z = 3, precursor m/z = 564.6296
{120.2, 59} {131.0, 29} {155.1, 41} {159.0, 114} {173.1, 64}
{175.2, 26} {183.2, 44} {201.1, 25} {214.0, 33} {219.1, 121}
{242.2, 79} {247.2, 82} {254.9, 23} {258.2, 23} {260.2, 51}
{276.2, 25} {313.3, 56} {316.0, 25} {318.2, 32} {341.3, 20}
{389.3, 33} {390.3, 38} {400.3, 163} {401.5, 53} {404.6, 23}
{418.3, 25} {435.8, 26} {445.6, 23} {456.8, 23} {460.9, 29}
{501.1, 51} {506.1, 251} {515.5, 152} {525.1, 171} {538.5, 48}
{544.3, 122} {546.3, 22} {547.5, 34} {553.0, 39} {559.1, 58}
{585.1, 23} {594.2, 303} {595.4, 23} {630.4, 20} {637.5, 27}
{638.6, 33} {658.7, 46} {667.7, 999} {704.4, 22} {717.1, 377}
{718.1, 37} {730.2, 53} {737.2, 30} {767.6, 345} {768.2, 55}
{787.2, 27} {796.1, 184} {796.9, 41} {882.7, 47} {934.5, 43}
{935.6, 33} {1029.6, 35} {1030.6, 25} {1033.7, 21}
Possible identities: {"TGTVFVSVRDDDKPR": "99%"}
Mods: none
Molecular formula: C72H118N22O25
Mass error: +1.8 ppm
Cleavages seen: 10 of 14
Order not shown by the fragments: S7-D10, K13-P14
Ions assigned: {"y11²⁺": 667.7, "y12²⁺": 717.1, "y13²⁺": 767.6, "y10²⁺": 594.2, "b5 or y13-H2O³⁺": 506.1, "y14²⁺": 796.1, "y14-H2O³⁺": 525.1, "y3": 400.3, "y4": 515.5, "y9²⁺": 544.3, "b2": 159.0, "b3-H2O": 242.2, "immonium F": 120.2, "y3 isotope": 401.5, "b3": 260.2, "y1": 175.2, "y5": 630.4, "b4-H2O": 341.3}

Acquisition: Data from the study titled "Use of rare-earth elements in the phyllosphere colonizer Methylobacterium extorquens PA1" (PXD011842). The biological source of the sample is Methylorubrum extorquens PA1. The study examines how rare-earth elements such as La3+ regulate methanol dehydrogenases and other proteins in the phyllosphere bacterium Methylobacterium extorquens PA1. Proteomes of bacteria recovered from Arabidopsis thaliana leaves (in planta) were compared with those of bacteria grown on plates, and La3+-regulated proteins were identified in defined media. Conditions of this sample: strain: PA1; material: bacterial cells. The peptides come from proteins digested with trypsin. MS2 spectra: HCD, acquired on Orbitrap Fusion. Fragments were measured at unit resolution, so match them within 0.5 m/z.